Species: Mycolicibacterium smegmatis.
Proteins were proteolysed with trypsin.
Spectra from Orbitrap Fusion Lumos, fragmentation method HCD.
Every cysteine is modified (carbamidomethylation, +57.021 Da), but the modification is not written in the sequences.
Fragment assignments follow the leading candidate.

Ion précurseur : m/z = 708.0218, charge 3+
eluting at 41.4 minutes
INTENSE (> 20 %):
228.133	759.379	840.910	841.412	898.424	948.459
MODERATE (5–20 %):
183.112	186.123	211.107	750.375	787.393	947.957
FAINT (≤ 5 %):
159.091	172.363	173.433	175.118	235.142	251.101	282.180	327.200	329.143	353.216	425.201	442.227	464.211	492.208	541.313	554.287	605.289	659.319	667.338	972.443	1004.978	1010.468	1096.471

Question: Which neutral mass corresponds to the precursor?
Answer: 2121.044 Da [(m/z − 1.00728) × 3].

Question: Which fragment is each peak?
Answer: y1 +R = 175.118; y8 2+ = 554.287; y10 2+ +PE = 667.338; y12 2+ +PS = 759.379; y13 2+ +Y = 840.910; y14 2+ +D = 898.424; y15 2+ +V = 947.957; y16 2+ +N = 1004.978; b2 +LN = 228.133; b3 +V = 327.200; b4 +D = 442.227; b5 +Y = 605.289; y12-H2O 2+ = 750.375; b2-NH3 = 211.107; b4-NH3 = 425.201; int NVD = 329.143; int NVDY = 492.208; y13 2+ iso1 = 841.412; y15 2+ iso1 = 948.459

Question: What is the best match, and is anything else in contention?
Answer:
- LNVDYPSPEEEREIIYR | 99%